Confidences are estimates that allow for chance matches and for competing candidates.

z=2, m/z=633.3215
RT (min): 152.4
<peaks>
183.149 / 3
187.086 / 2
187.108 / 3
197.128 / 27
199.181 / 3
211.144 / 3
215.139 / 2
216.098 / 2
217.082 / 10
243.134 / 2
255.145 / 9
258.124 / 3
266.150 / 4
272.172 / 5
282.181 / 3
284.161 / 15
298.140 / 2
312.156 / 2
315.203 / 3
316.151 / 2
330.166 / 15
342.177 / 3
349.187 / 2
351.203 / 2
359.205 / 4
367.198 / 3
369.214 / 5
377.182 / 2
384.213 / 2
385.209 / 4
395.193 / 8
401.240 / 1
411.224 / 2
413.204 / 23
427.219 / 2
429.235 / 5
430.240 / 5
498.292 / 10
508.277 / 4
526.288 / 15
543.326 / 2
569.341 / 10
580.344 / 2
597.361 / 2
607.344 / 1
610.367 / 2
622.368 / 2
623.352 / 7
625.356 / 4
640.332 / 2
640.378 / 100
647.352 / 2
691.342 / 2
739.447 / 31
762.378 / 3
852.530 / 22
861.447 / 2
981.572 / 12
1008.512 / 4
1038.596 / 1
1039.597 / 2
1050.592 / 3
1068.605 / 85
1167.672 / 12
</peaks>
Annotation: 258.124 b2, 647.352 y5, 762.378 y6, 861.447 y7, 1008.512 y8
Likeliest peptide: AWFVDFEPVR
ID confidence: 70%
Alternatives: AWFVDFEVPR (15%)
These differ by one swap of neighbours.
Neutral mass: 1264.628 Da

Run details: Sample origin: Chlorobaculum tepidum TLS. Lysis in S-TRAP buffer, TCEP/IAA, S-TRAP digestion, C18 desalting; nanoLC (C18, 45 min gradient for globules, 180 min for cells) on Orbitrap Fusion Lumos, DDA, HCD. Conditions of this sample: material: whole cell lysate; time: 40 hours post incubation. Proteolysis was carried out with trypsin. For these spectra the fragmentation method was HCD.